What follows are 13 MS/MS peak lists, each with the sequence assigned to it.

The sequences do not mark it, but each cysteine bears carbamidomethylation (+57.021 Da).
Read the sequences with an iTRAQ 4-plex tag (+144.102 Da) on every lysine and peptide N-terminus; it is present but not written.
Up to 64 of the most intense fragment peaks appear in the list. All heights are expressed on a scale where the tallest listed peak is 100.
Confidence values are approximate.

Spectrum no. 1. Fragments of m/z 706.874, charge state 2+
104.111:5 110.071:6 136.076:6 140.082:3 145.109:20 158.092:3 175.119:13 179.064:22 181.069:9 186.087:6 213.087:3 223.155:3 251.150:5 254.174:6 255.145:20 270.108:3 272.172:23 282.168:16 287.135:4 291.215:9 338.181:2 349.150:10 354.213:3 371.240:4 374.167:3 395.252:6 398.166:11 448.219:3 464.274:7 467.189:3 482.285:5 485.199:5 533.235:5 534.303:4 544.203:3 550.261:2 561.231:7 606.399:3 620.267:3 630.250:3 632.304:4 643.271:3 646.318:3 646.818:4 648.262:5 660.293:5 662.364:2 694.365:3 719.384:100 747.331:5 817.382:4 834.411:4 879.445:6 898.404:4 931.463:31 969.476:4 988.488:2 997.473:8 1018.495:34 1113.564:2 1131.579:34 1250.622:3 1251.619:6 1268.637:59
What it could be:
  HLSPDGQYVPR (0.99)
Molecular formula: C60[13C]3H97N18[15N]O18
Backbone bonds with an ion: 10 of 10
Measured neutral mass: 1411.733 Da
Assigned peaks:
| m/z | ion |
|---|---|
| 110.071 | immonium H |
| 136.076 | immonium Y |
| 145.109 | whole tag |
| 158.092 | y(1)-NH3 |
| 175.119 | y(1) |
| 186.087 | internal GQ |
| 213.087 | internal PD |
| 254.174 | a(1) |
| 255.145 | y(2)-NH3 |
| 270.108 | internal PDG |
| 272.172 | y(2) |
| 282.168 | b(1) |
| 349.150 | internal GQY |
| 354.213 | y(3)-NH3 |
| 371.240 | y(3) |
| 395.252 | b(2) |
| 398.166 | internal PDGQ |
| 448.219 | internal GQYV |
| 464.274 | b(3)-H2O |
| 482.285 | b(3) |
| 534.303 | y(4) |
| 561.231 | internal PDGQY |
| 662.364 | y(5) |
| 694.365 | b(5) |
| 719.384 | y(6) |
| 817.382 | y(7)-NH3 |
| 834.411 | y(7) |
| 879.445 | b(7) |
| 931.463 | y(8) |
| 1018.495 | y(9) |
| 1113.564 | y(10)-H2O |
| 1131.579 | y(10) |

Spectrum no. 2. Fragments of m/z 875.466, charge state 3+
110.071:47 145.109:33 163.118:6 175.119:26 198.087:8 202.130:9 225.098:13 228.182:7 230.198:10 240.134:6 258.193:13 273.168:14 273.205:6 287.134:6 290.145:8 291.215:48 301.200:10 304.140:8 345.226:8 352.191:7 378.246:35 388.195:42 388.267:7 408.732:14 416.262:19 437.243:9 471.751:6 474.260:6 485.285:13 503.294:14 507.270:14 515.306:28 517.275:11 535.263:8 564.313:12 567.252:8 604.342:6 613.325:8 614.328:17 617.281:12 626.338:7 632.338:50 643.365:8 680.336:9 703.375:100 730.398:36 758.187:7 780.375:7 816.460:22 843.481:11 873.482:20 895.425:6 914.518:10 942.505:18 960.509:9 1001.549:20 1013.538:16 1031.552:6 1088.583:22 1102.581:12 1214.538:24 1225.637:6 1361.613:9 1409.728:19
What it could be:
  LSASEALGSAALPSHSSAISQHSK (0.99)
Molecular formula: C106[13C]6H186N32[15N]2O38
Backbone bonds with an ion: 22 of 23
Measured neutral mass: 2623.376 Da
Assigned peaks:
| m/z | ion |
|---|---|
| 110.071 | immonium H |
| 145.109 | whole tag |
| 225.098 | internal SH |
| 230.198 | a(1) |
| 258.193 | b(1) |
| 273.205 | y(1)-H2O |
| 287.134 | internal GSAA |
| 291.215 | y(1) |
| 345.226 | b(2) |
| 378.246 | y(2) |
| 388.267 | a(3) |
| 416.262 | b(3) |
| 485.285 | b(4)-H2O |
| 503.294 | b(4) |
| 515.306 | y(3) |
| 567.252 | internal PSHSSA |
| 604.342 | a(5) |
| 613.325 | y(10)++ |
| 614.328 | b(5)-H2O |
| 626.338 | y(4)-NH3 |
| 632.338 | b(5) |
| 643.365 | y(4) |
| 703.375 | b(6) |
| 730.398 | y(5) |
| 816.460 | b(7) |
| 843.481 | y(6) |
| 873.482 | b(8) |
| 914.518 | y(7) |
| 942.505 | b(9)-H2O |
| 960.509 | b(9) |
| 1001.549 | y(8) |
| 1013.538 | b(10)-H2O |
| 1031.552 | b(10) |
| 1088.583 | y(9) |
| 1102.581 | b(11) |
| 1225.637 | y(10) |
| 1409.728 | y(12) |

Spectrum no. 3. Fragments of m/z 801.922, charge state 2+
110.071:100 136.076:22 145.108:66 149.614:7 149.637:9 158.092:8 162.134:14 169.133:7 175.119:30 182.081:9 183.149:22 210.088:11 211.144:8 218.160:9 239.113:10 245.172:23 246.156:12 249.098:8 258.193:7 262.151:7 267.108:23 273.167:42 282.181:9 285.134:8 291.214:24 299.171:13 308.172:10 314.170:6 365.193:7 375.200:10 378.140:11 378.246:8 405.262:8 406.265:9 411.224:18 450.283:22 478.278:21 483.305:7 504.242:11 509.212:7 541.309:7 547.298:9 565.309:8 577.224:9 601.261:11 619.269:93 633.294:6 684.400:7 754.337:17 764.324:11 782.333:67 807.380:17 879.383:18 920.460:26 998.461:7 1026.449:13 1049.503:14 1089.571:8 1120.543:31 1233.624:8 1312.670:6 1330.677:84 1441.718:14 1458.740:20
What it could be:
  QPIAEIGQICSSR (0.99)
Molecular formula: C64[13C]3H115N20[15N]O22S
Backbone bonds with an ion: 9 of 12
Measured neutral mass: 1601.829 Da
Assigned peaks:
| m/z | ion |
|---|---|
| 145.108 | whole tag |
| 158.092 | y(1)-NH3 |
| 175.119 | y(1) |
| 245.172 | a(1) |
| 262.151 | y(2) |
| 273.167 | b(1) |
| 282.181 | internal PIA |
| 299.171 | internal IGQ |
| 314.170 | internal IAE |
| 411.224 | internal PIAE |
| 483.305 | b(3) |
| 509.212 | y(4) |
| 807.380 | y(7) |
| 920.460 | y(8) |
| 1049.503 | y(9) |
| 1120.543 | y(10) |
| 1233.624 | y(11) |
| 1312.670 | y(12)-H2O |
| 1330.677 | y(12) |

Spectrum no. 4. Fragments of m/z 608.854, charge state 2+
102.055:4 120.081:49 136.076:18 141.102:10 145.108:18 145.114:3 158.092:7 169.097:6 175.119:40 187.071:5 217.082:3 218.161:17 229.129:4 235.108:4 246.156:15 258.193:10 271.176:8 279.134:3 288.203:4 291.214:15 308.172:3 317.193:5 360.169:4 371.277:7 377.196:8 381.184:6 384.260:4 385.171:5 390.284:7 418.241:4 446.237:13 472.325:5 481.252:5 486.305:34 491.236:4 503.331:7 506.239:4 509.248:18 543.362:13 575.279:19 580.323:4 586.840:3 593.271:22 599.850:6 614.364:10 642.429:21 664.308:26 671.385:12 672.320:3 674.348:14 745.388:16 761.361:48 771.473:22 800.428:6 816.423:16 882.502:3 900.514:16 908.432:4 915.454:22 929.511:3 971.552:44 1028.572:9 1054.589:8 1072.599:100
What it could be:
  TAEEVAALIR (0.99)
Molecular formula: C50[13C]3H93N14[15N]O17
Backbone bonds with an ion: 9 of 9
Measured neutral mass: 1215.693 Da
Assigned peaks:
| m/z | ion |
|---|---|
| 102.055 | immonium E |
| 145.108 | whole tag |
| 158.092 | y(1)-NH3 |
| 175.119 | y(1) |
| 218.161 | a(1) |
| 246.156 | b(1) |
| 271.176 | y(2)-NH3 |
| 288.203 | y(2) |
| 317.193 | b(2) |
| 384.260 | y(3)-NH3 |
| 418.241 | a(3) |
| 446.237 | b(3) |
| 472.325 | y(4) |
| 543.362 | y(5) |
| 575.279 | b(4) |
| 599.850 | precursor-H2O++ |
| 642.429 | y(6) |
| 674.348 | b(5) |
| 745.388 | b(6) |
| 771.473 | y(7) |
| 816.423 | b(7) |
| 882.502 | y(8)-H2O |
| 900.514 | y(8) |
| 929.511 | b(8) |
| 971.552 | y(9) |

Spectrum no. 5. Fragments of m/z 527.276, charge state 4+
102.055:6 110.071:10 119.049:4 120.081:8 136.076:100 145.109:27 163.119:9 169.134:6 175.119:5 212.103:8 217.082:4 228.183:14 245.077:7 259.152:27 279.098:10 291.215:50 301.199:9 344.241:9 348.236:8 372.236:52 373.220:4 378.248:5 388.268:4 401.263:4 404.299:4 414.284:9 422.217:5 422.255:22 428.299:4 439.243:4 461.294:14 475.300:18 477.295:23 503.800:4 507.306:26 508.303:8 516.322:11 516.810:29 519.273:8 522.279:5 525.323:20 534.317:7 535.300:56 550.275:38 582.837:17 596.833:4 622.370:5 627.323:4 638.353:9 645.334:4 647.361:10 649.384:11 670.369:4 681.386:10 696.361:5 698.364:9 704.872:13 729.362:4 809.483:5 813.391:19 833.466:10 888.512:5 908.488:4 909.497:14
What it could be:
  NLYYDEDQKLNMK (0.99)
Molecular formula: C85[13C]9H148N21[15N]3O28S
Backbone bonds with an ion: 11 of 12
Measured neutral mass: 2105.075 Da
Assigned peaks:
| m/z | ion |
|---|---|
| 102.055 | immonium E |
| 136.076 | immonium Y |
| 145.109 | whole tag |
| 217.082 | internal DE-CO |
| 245.077 | internal DE |
| 259.152 | b(1) |
| 279.098 | internal YD |
| 291.215 | y(1) |
| 344.241 | a(2) |
| 372.236 | b(2) |
| 401.263 | internal QK |
| 422.255 | y(2) |
| 461.294 | y(5)++ |
| 507.306 | a(3) |
| 516.810 | y(6)-NH3++ |
| 519.273 | y(3)-NH3 |
| 525.323 | y(6)++ |
| 535.300 | b(3) |
| 582.837 | y(7)++ |
| 638.353 | y(8)-H2O++ |
| 645.334 | internal EDQK |
| 647.361 | y(8)++ |
| 649.384 | y(4) |
| 670.369 | a(4) |
| 696.361 | y(9)-NH3++ |
| 698.364 | b(4) |
| 704.872 | y(9)++ |
| 729.362 | b(9)++ |
| 813.391 | b(5) |

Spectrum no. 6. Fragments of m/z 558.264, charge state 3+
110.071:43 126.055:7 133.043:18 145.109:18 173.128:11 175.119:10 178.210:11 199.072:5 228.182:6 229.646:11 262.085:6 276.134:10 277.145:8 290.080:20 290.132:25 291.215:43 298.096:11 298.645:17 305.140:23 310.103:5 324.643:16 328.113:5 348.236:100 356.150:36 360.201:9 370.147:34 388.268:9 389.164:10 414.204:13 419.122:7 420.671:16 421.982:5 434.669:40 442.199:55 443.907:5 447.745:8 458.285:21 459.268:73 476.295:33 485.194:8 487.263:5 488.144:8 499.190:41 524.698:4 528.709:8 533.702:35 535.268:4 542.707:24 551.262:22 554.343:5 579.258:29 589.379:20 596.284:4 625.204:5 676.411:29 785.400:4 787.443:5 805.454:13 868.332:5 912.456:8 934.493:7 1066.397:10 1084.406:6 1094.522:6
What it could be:
  CHHCEESLQGK (0.99)
Molecular formula: C62[13C]6H109N21[15N]2O22S2
Backbone bonds with an ion: 10 of 10
Measured neutral mass: 1671.770 Da
Assigned peaks:
| m/z | ion |
|---|---|
| 110.071 | immonium H |
| 133.043 | immonium C(cam) |
| 145.109 | whole tag |
| 262.085 | internal CE-CO |
| 277.145 | a(1) |
| 290.080 | internal CE |
| 290.132 | b(3)++ |
| 291.215 | y(1) |
| 298.096 | internal HC |
| 305.140 | b(1) |
| 348.236 | y(2) |
| 370.147 | b(4)++ |
| 414.204 | a(2) |
| 419.122 | internal CEE |
| 434.669 | b(5)++ |
| 442.199 | b(2) |
| 458.285 | y(3)-H2O |
| 459.268 | y(3)-NH3 |
| 476.295 | y(3) |
| 499.190 | b(6)++ |
| 533.702 | b(7)-H2O++ |
| 542.707 | b(7)++ |
| 551.262 | a(3) |
| 579.258 | b(3) |
| 589.379 | y(4) |
| 676.411 | y(5) |
| 787.443 | y(6)-H2O |
| 805.454 | y(6) |
| 868.332 | b(5) |
| 934.493 | y(7) |
| 1066.397 | b(7)-H2O |
| 1084.406 | b(7) |
| 1094.522 | y(8) |

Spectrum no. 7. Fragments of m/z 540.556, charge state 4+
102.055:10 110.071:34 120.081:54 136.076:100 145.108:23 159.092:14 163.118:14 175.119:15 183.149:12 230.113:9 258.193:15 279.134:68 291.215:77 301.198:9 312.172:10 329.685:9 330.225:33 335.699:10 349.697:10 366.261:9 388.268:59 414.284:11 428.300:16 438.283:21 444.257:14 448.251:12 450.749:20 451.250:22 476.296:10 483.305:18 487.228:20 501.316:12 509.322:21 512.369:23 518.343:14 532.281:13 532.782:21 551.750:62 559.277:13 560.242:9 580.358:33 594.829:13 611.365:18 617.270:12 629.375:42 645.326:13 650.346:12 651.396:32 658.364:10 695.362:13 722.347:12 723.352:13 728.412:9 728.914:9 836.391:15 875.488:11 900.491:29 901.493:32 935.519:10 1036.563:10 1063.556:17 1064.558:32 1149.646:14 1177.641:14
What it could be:
  LVGSQLTQALESHAAAFK (0.99)
Molecular formula: C91[13C]6H159N25[15N]2O28
Backbone bonds with an ion: 11 of 17
Measured neutral mass: 2158.195 Da
Assigned peaks:
| m/z | ion |
|---|---|
| 102.055 | immonium E |
| 110.071 | immonium H |
| 120.081 | immonium F |
| 145.108 | whole tag |
| 258.193 | b(1) |
| 291.215 | y(1) |
| 414.284 | b(3) |
| 438.283 | y(2) |
| 483.305 | b(4)-H2O |
| 501.316 | b(4) |
| 509.322 | y(3) |
| 580.358 | y(4) |
| 594.829 | y(10)++ |
| 611.365 | b(5)-H2O |
| 629.375 | b(5) |
| 650.346 | y(11)-NH3++ |
| 651.396 | y(5) |
| 875.488 | y(7) |

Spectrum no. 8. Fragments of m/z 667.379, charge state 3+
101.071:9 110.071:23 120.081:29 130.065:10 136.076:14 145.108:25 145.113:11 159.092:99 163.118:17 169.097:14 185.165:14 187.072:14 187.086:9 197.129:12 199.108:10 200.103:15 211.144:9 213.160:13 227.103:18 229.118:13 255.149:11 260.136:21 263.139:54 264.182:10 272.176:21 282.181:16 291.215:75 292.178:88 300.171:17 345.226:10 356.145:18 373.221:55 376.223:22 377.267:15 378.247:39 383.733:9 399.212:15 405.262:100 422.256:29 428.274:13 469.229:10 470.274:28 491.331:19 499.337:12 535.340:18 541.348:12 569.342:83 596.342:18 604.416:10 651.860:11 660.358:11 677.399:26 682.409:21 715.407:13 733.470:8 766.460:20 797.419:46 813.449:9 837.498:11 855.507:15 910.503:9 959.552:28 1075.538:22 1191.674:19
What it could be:
  QSPLITAWPEELISK (0.99)
Molecular formula: C87[13C]6H150N20[15N]2O26
Backbone bonds with an ion: 6 of 14
Measured neutral mass: 1999.115 Da
Assigned peaks:
| m/z | ion |
|---|---|
| 101.071 | immonium Q |
| 145.108 | whole tag |
| 159.092 | immonium W |
| 291.215 | y(1) |
| 356.145 | internal PEE |
| 378.247 | y(2) |
| 469.229 | internal PEEL |
| 491.331 | y(3) |
| 604.416 | y(4) |
| 766.460 | b(6)-H2O |
| 837.498 | b(7)-H2O |
| 855.507 | b(7) |
| 959.552 | y(7) |

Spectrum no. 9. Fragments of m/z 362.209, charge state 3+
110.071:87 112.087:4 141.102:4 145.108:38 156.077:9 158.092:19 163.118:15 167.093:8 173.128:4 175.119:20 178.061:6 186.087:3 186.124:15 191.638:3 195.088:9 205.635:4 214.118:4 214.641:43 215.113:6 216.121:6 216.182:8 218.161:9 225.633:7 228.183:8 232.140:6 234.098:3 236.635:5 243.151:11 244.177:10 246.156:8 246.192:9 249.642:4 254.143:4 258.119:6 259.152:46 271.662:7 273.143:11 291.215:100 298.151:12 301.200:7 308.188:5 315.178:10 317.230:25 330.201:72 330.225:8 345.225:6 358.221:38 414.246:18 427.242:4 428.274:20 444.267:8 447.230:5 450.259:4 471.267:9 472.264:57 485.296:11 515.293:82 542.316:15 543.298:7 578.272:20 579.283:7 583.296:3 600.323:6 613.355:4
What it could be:
  NVNAGGHK (0.99)
Molecular formula: C40[13C]6H77N15[15N]2O13
Backbone bonds with an ion: 7 of 7
Measured neutral mass: 1083.605 Da
Assigned peaks:
| m/z | ion |
|---|---|
| 110.071 | immonium H |
| 145.108 | whole tag |
| 158.092 | internal NA-CO |
| 167.093 | internal GH-CO |
| 186.087 | internal NA |
| 186.124 | internal VN-CO |
| 195.088 | internal GH |
| 214.118 | internal VN |
| 214.641 | y(2)++ |
| 243.151 | y(3)++ |
| 259.152 | b(1) |
| 271.662 | y(4)++ |
| 291.215 | y(1) |
| 330.225 | a(2) |
| 358.221 | b(2) |
| 428.274 | y(2) |
| 444.267 | a(3) |
| 472.264 | b(3) |
| 485.296 | y(3) |
| 542.316 | y(4) |
| 543.298 | b(4) |
| 583.296 | b(5)-NH3 |
| 600.323 | b(5) |
| 613.355 | y(5) |

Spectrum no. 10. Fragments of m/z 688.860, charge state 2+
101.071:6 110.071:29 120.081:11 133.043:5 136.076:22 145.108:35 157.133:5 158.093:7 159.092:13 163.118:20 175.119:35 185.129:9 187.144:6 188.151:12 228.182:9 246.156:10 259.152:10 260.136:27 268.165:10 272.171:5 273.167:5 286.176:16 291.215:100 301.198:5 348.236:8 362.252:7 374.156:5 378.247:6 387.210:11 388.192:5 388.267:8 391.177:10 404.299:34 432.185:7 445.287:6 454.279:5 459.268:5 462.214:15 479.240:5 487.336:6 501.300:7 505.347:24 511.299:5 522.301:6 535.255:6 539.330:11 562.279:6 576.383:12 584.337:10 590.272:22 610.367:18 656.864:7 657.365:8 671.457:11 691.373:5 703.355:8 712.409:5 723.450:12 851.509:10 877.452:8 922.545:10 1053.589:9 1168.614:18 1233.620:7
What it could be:
  DMAQIAPM(ox)LAR (0.99)
Molecular formula: C55[13C]3H101N16[15N]O17S2
Backbone bonds with an ion: 7 of 10
Measured neutral mass: 1375.705 Da
Assigned peaks:
| m/z | ion |
|---|---|
| 101.071 | immonium Q |
| 145.108 | whole tag |
| 158.093 | y(1)-NH3 |
| 175.119 | y(1) |
| 246.156 | y(2) |
| 260.136 | b(1) |
| 391.177 | b(2) |
| 462.214 | b(3) |
| 539.330 | y(5)-CH4SO |
| 562.279 | a(4) |
| 590.272 | b(4) |
| 610.367 | y(6)-CH4SO |
| 656.864 | precursor-CH4SO++ |
| 657.365 | precursor-CH4SO++ iso1 |
| 703.355 | b(5) |
| 723.450 | y(7)-CH4SO |
| 851.509 | y(8)-CH4SO |
| 922.545 | y(9)-CH4SO |
| 1053.589 | y(10)-CH4SO |

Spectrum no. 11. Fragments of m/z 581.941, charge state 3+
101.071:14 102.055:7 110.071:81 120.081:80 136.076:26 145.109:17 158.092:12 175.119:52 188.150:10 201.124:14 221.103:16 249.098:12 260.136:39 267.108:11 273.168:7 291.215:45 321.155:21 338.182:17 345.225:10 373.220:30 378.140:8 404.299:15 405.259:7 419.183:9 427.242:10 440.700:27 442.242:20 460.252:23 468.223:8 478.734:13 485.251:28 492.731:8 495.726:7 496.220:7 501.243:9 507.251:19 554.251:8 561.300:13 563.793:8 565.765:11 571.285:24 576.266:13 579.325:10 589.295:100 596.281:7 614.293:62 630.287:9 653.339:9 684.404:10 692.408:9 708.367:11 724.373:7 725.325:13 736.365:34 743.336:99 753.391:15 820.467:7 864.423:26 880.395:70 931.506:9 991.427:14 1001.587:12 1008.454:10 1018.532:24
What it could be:
  DISEFQHEEFYR (0.99)
Molecular formula: C76[13C]3H110N19[15N]O25
Backbone bonds with an ion: 11 of 11
Measured neutral mass: 1742.801 Da
Assigned peaks:
| m/z | ion |
|---|---|
| 101.071 | immonium Q |
| 102.055 | immonium E |
| 110.071 | immonium H |
| 120.081 | immonium F |
| 136.076 | immonium Y |
| 145.109 | whole tag |
| 158.092 | y(1)-NH3 |
| 175.119 | y(1) |
| 201.124 | internal IS |
| 249.098 | internal HE-H2O |
| 260.136 | b(1) |
| 267.108 | internal HE |
| 321.155 | y(2)-NH3 |
| 338.182 | y(2) |
| 345.225 | a(2) |
| 373.220 | b(2) |
| 440.700 | y(6)++ |
| 442.242 | b(3)-H2O |
| 460.252 | b(3) |
| 468.223 | y(3)-NH3 |
| 485.251 | y(3) |
| 492.731 | b(7)-NH3++ |
| 495.726 | y(7)-H2O++ |
| 496.220 | y(7)-NH3++ |
| 501.243 | b(7)++ |
| 561.300 | a(4) |
| 565.765 | b(8)++ |
| 571.285 | b(4)-H2O |
| 576.266 | precursor-NH3+++ |
| 589.295 | b(4) |
| 596.281 | y(4)-H2O |
| 614.293 | y(4) |
| 630.287 | b(9)++ |
| 708.367 | a(5) |
| 725.325 | y(5)-H2O |
| 736.365 | b(5) |
| 743.336 | y(5) |
| 864.423 | b(6) |
| 880.395 | y(6) |
| 991.427 | y(7)-NH3 |
| 1008.454 | y(7) |

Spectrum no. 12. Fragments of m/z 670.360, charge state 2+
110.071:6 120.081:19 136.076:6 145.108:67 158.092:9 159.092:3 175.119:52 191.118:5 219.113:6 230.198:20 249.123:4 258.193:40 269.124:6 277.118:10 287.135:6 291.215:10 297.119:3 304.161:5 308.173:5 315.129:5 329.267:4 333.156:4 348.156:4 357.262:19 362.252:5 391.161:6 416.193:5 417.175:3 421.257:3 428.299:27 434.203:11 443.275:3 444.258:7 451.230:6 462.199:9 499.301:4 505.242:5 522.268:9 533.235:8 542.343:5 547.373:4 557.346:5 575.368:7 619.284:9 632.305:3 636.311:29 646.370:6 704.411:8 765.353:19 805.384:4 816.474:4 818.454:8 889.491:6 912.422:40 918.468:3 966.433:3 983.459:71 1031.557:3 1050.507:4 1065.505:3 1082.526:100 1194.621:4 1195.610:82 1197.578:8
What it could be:
  IVAFENAFER (0.99)
Molecular formula: C59[13C]3H94N15[15N]O17
Backbone bonds with an ion: 9 of 9
Measured neutral mass: 1338.705 Da
Assigned peaks:
| m/z | ion |
|---|---|
| 120.081 | immonium F |
| 145.108 | whole tag |
| 158.092 | y(1)-NH3 |
| 175.119 | y(1) |
| 191.118 | internal AF-CO |
| 219.113 | internal AF |
| 230.198 | a(1) |
| 249.123 | internal FE-CO |
| 258.193 | b(1) |
| 277.118 | internal FE |
| 287.135 | y(2)-NH3 |
| 297.119 | internal ENA-H2O |
| 304.161 | y(2) |
| 315.129 | internal ENA |
| 329.267 | a(2) |
| 333.156 | internal NAF |
| 348.156 | internal AFE |
| 357.262 | b(2) |
| 391.161 | internal FEN |
| 428.299 | b(3) |
| 434.203 | y(3)-NH3 |
| 451.230 | y(3) |
| 462.199 | internal AFEN |
| 505.242 | y(4)-NH3 |
| 522.268 | y(4) |
| 547.373 | a(4) |
| 575.368 | b(4) |
| 619.284 | y(5)-NH3 |
| 636.311 | y(5) |
| 704.411 | b(5) |
| 765.353 | y(6) |
| 818.454 | b(6) |
| 889.491 | b(7) |
| 912.422 | y(7) |
| 966.433 | y(8)-NH3 |
| 983.459 | y(8) |
| 1065.505 | y(9)-NH3 |
| 1082.526 | y(9) |

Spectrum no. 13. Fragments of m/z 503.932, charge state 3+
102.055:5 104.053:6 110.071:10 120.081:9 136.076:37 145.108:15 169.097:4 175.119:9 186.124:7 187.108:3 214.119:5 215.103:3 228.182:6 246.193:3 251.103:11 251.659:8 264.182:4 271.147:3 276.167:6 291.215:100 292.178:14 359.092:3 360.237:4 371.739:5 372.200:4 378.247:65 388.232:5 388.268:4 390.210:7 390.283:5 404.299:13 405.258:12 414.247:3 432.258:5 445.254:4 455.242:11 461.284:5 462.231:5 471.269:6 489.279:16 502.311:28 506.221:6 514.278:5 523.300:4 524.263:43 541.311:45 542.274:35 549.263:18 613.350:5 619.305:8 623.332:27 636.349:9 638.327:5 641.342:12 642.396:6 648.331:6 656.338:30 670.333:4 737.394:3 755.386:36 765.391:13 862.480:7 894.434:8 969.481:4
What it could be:
  FYSVNVDYSK (0.99)
Molecular formula: C65[13C]6H104N14[15N]2O20
Backbone bonds with an ion: 9 of 9
Measured neutral mass: 1508.774 Da
Assigned peaks:
| m/z | ion |
|---|---|
| 120.081 | immonium F |
| 136.076 | immonium Y |
| 145.108 | whole tag |
| 169.097 | internal SV-H2O |
| 186.124 | internal VN-CO |
| 187.108 | internal SV |
| 214.119 | internal VN |
| 215.103 | internal VD |
| 251.103 | internal YS |
| 264.182 | a(1) |
| 291.215 | y(1) |
| 292.178 | b(1) |
| 360.237 | y(2)-H2O |
| 378.247 | y(2) |
| 455.242 | b(2) |
| 514.278 | a(3) |
| 523.300 | y(3)-H2O |
| 524.263 | b(3)-H2O |
| 541.311 | y(3) |
| 542.274 | b(3) |
| 613.350 | a(4) |
| 623.332 | b(4)-H2O |
| 638.327 | y(4)-H2O |
| 641.342 | b(4) |
| 656.338 | y(4) |
| 737.394 | y(5)-H2O |
| 755.386 | b(5) |
| 969.481 | b(7) |

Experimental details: Sample origin: Mus musculus. Digested with trypsin. MS instrument: Q Exactive.